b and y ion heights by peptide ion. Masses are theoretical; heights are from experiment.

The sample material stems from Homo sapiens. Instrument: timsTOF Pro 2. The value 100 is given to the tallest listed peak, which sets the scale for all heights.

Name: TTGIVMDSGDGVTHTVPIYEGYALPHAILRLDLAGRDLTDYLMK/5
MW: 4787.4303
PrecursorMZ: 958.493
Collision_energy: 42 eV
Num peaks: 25
203.103 55 b2
260.124 56 b3
278.153 41 y2
373.208 48 b4
391.237 35 y3
442.233 57 y7(2+)
472.277 57 b5
554.301 73 y4
686.314 25 b14(2+)
698.369 26 y12(2+)
736.838 57 b15(2+)
786.372 55 b16(2+)
890.475 100 y15(2+)
891.441 48 b18(2+)
977.424 58 b10
1003.559 31 y17(2+)
1037.494 25 b20(2+)
1156.133 33 y20(2+)
1212.675 24 y21(2+)
1234.562 23 b13
1248.194 60 y22(2+)
1356.652 55 b26(2+)
1395.730 47 y12
1504.289 40 y26(2+)
1510.757 12 y13

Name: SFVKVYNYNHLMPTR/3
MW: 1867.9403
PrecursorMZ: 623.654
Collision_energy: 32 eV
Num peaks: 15
276.167 29 y2
373.219 23 y3
462.271 100 b4
504.260 12 y4
516.258 24 y8(2+)
561.340 11 b5
617.344 57 y5
626.809 81 b10(2+)
754.403 84 y6
768.393 65 y12(2+)
868.446 12 y7
1031.509 27 y8
1145.552 11 y9
1308.615 13 y10
1407.684 34 y11

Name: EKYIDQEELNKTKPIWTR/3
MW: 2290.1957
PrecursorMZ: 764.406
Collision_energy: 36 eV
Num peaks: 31
400.742 17 y6(2+)
421.208 34 b3
451.266 29 y7(2+)
515.314 43 y8(2+)
518.235 5 b8(2+)
534.292 12 b4
572.335 5 y9(2+)
575.330 41 y4
628.877 26 y10(2+)
649.319 20 b5
672.383 100 y5
693.399 13 y11(2+)
746.370 25 b12(2+)
777.378 27 b6
800.478 28 y6
810.417 29 b13(2+)
821.949 10 y13(2+)
879.463 35 y14(2+)
901.525 21 y7
906.420 26 b7
915.486 28 b15(2+)
936.005 57 y15(2+)
1017.536 15 y16(2+)
1029.620 15 y8
1035.463 5 b8
1143.663 28 y9
1256.747 13 y10
1262.590 10 b10
1390.685 14 b11
1491.733 10 b12
1619.828 5 b13

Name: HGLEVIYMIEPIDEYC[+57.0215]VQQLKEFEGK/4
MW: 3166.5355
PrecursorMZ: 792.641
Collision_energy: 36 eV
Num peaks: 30
333.177 9 y3
369.195 18 y6(2+)
406.719 17 b7(2+)
437.214 21 b4
472.239 32 b8(2+)
480.245 9 y4
528.781 26 b9(2+)
536.283 100 b5
553.796 21 y9(2+)
609.288 46 y5
649.367 57 b6
737.383 9 y6
764.877 18 y12(2+)
812.430 68 b7
829.398 40 y13(2+)
850.467 40 y7
886.912 21 y14(2+)
943.454 68 y15(2+)
943.471 58 b8
978.525 8 y8
991.980 71 y16(2+)
1056.501 50 y17(2+)
1056.555 52 b9
1106.584 24 y9
1113.043 19 y18(2+)
1178.564 19 y19(2+)
1185.597 36 b10
1205.652 50 y10
1365.683 8 y11
1657.789 9 y13

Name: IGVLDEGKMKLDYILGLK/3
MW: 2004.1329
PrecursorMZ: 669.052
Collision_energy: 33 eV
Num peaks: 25
270.181 63 b3
317.218 80 y3
383.265 18 b4
430.302 34 y4
531.832 88 y9(2+)
536.297 100 b10(2+)
543.386 32 y5
597.352 72 y10(2+)
650.352 66 b12(2+)
661.399 74 y11(2+)
684.356 42 b7
689.910 68 y12(2+)
706.450 17 y6
731.884 45 b13(2+)
754.431 72 y13(2+)
811.945 82 y14(2+)
812.451 32 b8
821.477 55 y7
868.487 49 y15(2+)
918.021 83 y16(2+)
934.561 86 y8
946.532 94 y17(2+)
1071.587 35 b10
1193.696 58 y10
1575.845 15 b14

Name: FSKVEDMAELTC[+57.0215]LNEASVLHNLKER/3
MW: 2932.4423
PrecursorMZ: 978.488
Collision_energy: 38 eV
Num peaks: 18
304.162 100 y2
363.203 61 b3
398.725 95 y6(2+)
462.271 26 b4
583.836 31 y10(2+)
591.314 32 b5
705.378 12 y12(2+)
706.341 29 b6
908.418 13 b8
949.002 67 y16(2+)
1008.595 49 y8
1013.523 13 y17(2+)
1037.461 13 b9
1114.562 30 y19(2+)
1172.075 35 y20(2+)
1236.597 60 y21(2+)
1286.131 27 y22(2+)
1682.864 12 y14

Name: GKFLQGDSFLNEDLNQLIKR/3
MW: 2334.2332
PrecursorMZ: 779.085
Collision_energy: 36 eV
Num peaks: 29
303.214 90 y2
333.192 34 b3
416.298 62 y3
417.211 63 b8(2+)
442.787 66 y7(2+)
446.276 18 b4
490.745 53 b9(2+)
500.301 75 y8(2+)
529.382 41 y4
547.287 87 b10(2+)
564.822 54 y9(2+)
574.335 75 b5
621.844 37 y10(2+)
657.441 31 y5
678.386 43 y11(2+)
746.383 34 b7
751.920 100 y12(2+)
771.484 19 y6
881.460 44 y15(2+)
884.568 74 y7
945.489 31 y16(2+)
980.484 85 b9
999.595 62 y8
1002.031 71 y17(2+)
1075.566 78 y18(2+)
1093.568 19 b10
1128.637 94 y9
1242.680 32 y10
1336.653 15 b12

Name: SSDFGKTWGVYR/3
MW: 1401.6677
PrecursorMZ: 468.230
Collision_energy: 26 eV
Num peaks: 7
483.761 75 y8(2+)
494.272 23 y4
557.296 74 y9(2+)
622.283 81 b6
680.352 19 y5
781.399 100 y6
966.516 77 y8

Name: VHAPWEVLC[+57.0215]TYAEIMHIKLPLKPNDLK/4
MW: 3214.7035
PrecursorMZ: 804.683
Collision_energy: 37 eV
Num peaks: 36
237.135 50 b2
260.197 9 y2
308.172 100 b3
360.677 62 b6(2+)
375.224 35 y3
410.211 25 b7(2+)
462.779 61 y8(2+)
466.753 34 b8(2+)
489.267 13 y4
586.320 58 y5
591.304 30 b5
639.911 23 y11(2+)
678.824 18 b11(2+)
708.440 74 y12(2+)
714.414 36 y6
720.346 73 b6
773.961 11 y13(2+)
819.415 63 b7
830.503 30 y14(2+)
895.024 43 y15(2+)
924.551 37 y8
930.542 35 y16(2+)
932.499 9 b8
1012.074 37 y17(2+)
1037.635 43 y9
1062.598 20 y18(2+)
1090.045 19 b18(2+)
1142.613 42 y19(2+)
1146.587 9 b19(2+)
1165.730 20 y10
1193.577 9 b10
1199.155 99 y20(2+)
1313.211 21 y22(2+)
1415.873 9 y12
1427.678 10 b12
1659.998 9 y14

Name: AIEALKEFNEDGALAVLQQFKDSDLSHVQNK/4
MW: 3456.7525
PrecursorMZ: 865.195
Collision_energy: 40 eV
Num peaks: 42
314.171 28 b3
385.208 100 b4
389.214 36 y3
413.233 25 y7(2+)
488.283 37 y4
498.292 39 b5
514.262 45 y9(2+)
571.775 35 y10(2+)
573.295 19 b10(2+)
625.342 10 y5
630.809 64 b11(2+)
635.823 45 y11(2+)
659.320 30 b12(2+)
694.838 52 b13(2+)
709.357 19 y12(2+)
712.374 34 y6
755.430 24 b7
773.386 12 y13(2+)
786.899 9 b15(2+)
837.416 58 y14(2+)
893.958 55 y15(2+)
902.498 37 b8
940.485 20 y8
943.492 11 y16(2+)
979.010 49 y17(2+)
1016.541 22 b9
1027.517 9 y9
1035.553 11 y18(2+)
1071.071 13 y19(2+)
1099.582 63 y20(2+)
1142.544 18 y10
1157.095 21 y21(2+)
1158.615 19 b21(2+)
1216.129 39 b22(2+)
1221.617 34 y22(2+)
1259.645 10 b23(2+)
1270.639 21 y11
1317.158 20 b24(2+)
1317.632 12 b12
1388.669 28 b13
1417.707 39 y12
1572.802 21 y28(2+)

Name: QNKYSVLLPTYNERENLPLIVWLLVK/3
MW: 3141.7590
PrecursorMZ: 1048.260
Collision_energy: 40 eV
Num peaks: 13
371.204 48 b3
534.267 58 b4
720.367 13 b6
946.536 57 b8
1032.031 35 b17(2+)
1043.588 64 b9
1050.596 48 y17(2+)
1080.718 100 y9
1099.123 43 y18(2+)
1212.207 52 y20(2+)
1261.741 30 y21(2+)
1386.789 64 y23(2+)
1498.834 60 b25(2+)

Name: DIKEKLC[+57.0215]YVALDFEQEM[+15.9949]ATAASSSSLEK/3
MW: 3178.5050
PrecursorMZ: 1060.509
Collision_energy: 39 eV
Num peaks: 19
563.304 24 y5
610.821 46 b10(2+)
650.336 40 y6
667.363 11 b11(2+)
724.876 28 b12(2+)
737.368 32 y7
808.405 12 y8
862.932 100 b14(2+)
879.442 88 y9
980.490 12 y10
991.482 63 b16(2+)
1050.529 12 b8
1051.527 24 y11
1149.597 14 b9
1186.561 14 b20(2+)
1198.562 56 y12
1227.046 28 y22(2+)
1327.605 37 y13
1352.628 56 b24(2+)

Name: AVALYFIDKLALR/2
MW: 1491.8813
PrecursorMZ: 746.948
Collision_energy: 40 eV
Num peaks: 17
242.150 66 b3
288.203 28 y2
355.234 41 b4
359.240 29 y3
472.324 17 y4
518.297 17 b5
600.419 70 y5
665.366 11 b6
715.446 50 y6
778.450 4 b7
828.530 61 y7
893.477 16 b8
975.599 71 y8
1138.662 100 y9
1205.693 17 b11
1251.746 10 y10
1322.783 15 y11